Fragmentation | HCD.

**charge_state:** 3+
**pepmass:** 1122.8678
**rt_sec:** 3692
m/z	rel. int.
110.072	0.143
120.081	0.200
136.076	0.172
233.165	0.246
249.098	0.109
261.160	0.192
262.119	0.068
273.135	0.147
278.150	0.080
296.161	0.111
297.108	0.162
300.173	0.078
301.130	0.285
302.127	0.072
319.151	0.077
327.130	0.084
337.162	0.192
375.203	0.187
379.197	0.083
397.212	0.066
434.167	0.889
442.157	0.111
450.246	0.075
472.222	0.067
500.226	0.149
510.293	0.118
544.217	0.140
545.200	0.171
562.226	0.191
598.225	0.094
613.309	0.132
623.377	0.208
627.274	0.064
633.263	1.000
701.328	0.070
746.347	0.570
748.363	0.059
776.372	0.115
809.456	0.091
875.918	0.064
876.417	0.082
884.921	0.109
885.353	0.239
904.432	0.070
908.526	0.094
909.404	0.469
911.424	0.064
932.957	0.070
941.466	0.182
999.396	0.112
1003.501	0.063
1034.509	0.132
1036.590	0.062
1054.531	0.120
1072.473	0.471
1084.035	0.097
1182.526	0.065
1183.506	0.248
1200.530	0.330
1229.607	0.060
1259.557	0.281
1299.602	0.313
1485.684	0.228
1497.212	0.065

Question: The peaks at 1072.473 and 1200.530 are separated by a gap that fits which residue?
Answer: Taking the difference yields 128.057, in agreement with glutamine (Q), residue mass 128.059.

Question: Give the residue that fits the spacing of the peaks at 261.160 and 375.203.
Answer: The spacing of 114.043 matches asparagine (N), whose residue mass is 114.043.

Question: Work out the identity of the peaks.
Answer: 297.108 = y2, 434.167 = y3, 562.226 = y4, 633.263 = y5, 746.347 = y6, 909.404 = y7, 1072.473 = y8, 1200.530 = y9, 1299.602 = y10, 1485.684 = y11, 1054.531 = y17++, 261.160 = b2, 375.203 = b3, 701.328 = b6, 1259.557 = b11, 884.921 = b16++, 941.466 = b17++, 1034.509 = b18++, 1084.035 = b19++, 1229.607 = b21++, 544.217 = y4-H2O, 545.200 = y4-NH3, 1182.526 = y9-H2O, 1183.506 = y9-NH3, 875.918 = b16-H2O++, 876.417 = b16-NH3++, 932.957 = b17-NH3++, 233.165 = a2, 262.119 = int. FN, 273.135 = int. HY-CO, 278.150 = int. PPT-H2O, 296.161 = int. PPT, 300.173 = int. LW, 301.130 = int. HY, 327.130 = int. PND, 337.162 = int. AQH, 442.157 = int. PNDD, 450.246 = int. LAQH, 500.226 = int. AQHY, 510.293 = int. PPTTL, 623.377 = int. PPTTLL, 627.274 = int. PNDDGK, 110.072 = imm(H), 120.081 = imm(F), 136.076 = imm(Y)

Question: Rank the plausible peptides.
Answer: LFNPNDDGKEEPPTTLLWVQYYLAQHYD (almost certain)

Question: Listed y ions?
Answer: y2, y3, y4, y5, y6, y7, y8, y9, y10, y11 and y17.